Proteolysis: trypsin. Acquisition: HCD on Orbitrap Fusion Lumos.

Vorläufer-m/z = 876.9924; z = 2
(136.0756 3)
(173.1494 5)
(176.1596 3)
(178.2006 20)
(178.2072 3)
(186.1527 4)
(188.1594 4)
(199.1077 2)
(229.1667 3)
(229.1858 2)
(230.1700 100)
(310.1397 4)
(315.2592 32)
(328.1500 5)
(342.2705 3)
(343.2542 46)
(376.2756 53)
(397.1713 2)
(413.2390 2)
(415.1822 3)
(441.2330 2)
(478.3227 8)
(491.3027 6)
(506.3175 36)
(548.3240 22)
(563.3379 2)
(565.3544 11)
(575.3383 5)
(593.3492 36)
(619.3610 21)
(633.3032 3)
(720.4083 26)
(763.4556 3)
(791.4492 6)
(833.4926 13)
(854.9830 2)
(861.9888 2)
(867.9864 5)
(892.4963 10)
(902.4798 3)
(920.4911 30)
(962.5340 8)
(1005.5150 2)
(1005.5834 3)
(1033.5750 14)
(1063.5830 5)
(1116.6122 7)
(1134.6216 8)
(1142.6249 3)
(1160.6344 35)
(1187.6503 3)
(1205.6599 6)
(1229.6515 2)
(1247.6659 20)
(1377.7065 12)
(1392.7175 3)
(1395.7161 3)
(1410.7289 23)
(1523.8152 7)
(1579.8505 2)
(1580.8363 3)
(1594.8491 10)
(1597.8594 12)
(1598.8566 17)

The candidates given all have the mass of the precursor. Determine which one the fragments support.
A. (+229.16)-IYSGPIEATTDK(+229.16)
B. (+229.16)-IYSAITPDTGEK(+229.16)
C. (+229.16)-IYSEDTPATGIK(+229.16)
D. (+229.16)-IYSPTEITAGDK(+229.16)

D fits best. The matched b and y ions number 9 for A, 8 for B, 8 for C and 20 for D.

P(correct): 0.99
Peak assignments:
376.2756 → y1
491.3027 → y2
548.3240 → y3
619.3610 → y4
720.4083 → y5
833.4926 → y6
962.5340 → y7
1063.5830 → y8
1160.6344 → y9
1247.6659 → y10
1410.7289 → y11
343.2542 → b1
506.3175 → b2
593.3492 → b3
791.4492 → b5
920.4911 → b6
1033.5750 → b7
1134.6216 → b8
1205.6599 → b9
1377.7065 → b11
1142.6249 → y9-18
1229.6515 → y10-18
1392.7175 → y11-18
575.3383 → b3-18
902.4798 → b6-18
1116.6122 → b8-18
1187.6503 → b9-18
315.2592 → a1
478.3227 → a2
565.3544 → a3
763.4556 → a5
892.4963 → a6
1005.5834 → a7
867.9864 → p-18(2+)
199.1077 → internal PT
310.1397 → internal PTE-18
328.1500 → internal PTE
415.1822 → internal SPTE
441.2330 → internal PTEI
136.0756 → Imm-Y
230.1700 → tag ion